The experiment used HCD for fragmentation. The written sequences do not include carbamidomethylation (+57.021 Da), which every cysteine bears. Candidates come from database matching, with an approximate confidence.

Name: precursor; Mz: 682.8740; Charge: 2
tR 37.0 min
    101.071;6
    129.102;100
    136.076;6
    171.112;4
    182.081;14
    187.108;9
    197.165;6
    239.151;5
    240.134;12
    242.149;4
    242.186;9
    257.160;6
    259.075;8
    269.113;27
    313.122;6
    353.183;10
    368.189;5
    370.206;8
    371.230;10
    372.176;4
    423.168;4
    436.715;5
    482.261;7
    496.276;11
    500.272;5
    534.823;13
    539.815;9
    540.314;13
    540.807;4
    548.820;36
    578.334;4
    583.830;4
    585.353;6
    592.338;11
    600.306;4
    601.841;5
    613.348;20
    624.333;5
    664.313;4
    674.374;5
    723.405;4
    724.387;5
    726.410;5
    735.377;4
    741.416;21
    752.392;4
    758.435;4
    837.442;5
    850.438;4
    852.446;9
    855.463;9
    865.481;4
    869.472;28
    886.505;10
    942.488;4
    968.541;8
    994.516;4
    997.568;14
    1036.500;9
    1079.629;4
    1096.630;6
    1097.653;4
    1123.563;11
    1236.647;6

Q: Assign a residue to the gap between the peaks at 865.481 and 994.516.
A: The peaks are 129.035 apart, matching glutamate (E) with residue mass 129.043.

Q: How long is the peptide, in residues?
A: 11 amino acid residues.

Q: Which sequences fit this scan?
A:
#1 KLEELQQKVSY: 0.99

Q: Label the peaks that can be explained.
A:
101.07: immonium Q
136.08: immonium Y
182.08: y1
187.11: internal VS
242.15: internal LQ
242.19: b2
257.16: internal QK
269.11: y2
368.19: y6-NH3++
370.21: internal LQQ
371.23: b3
372.18: internal LEE
482.26: b4-H2O
496.28: y4
500.27: b4
539.82: b9-H2O++
548.82: b9++
583.83: b10-NH3++
592.34: b10++
613.35: b5
624.33: y5
723.41: b6-H2O
724.39: b6-NH3
741.42: b6
752.39: y6
852.45: b7-NH3
865.48: y7
869.47: b7
994.52: y8
997.57: b8
1096.63: b9
1123.56: y9
1236.65: y10

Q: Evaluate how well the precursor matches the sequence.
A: Expected m/z 682.8746; deviation -0.9 ppm.

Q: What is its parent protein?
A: Signal transducer and activator of transcription 3 (STAT3, P40763), residues 283 to 293.